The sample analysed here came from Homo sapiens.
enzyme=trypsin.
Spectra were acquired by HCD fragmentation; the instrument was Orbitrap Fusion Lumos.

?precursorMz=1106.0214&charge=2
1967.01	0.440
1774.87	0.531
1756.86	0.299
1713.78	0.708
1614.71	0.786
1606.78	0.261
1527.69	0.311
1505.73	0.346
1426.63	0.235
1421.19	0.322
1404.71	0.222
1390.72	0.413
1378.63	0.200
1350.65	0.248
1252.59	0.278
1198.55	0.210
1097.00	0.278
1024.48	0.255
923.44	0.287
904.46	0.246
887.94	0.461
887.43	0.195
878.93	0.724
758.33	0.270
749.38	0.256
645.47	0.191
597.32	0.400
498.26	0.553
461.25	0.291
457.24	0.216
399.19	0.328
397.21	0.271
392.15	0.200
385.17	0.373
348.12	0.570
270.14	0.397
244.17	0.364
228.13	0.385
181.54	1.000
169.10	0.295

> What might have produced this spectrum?
1) TPAEVVSTC[Propionamide]DITFAC[Carbamidomethyl]VSDPK (0.90)

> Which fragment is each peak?
y2 at 244.17 | y8 at 923.44 | y9 at 1024.48 | y11 at 1252.59 | y12 at 1426.63 | y13 at 1527.69 | y14 at 1614.71 | y15 at 1713.78 | b3 at 270.14 | b4 at 399.19 | b5 at 498.26 | b6 at 597.32 | precursor-H2O 2+ at 1097.00 | PAEV internal at 397.21

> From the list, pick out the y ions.
y2, y8, y9, y11, y12, y13, y14 and y15.

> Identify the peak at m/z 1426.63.
At m/z 1426.63 the ion is y12, which denotes the last 12 residues (CDITFACVSDPK), charge 1+.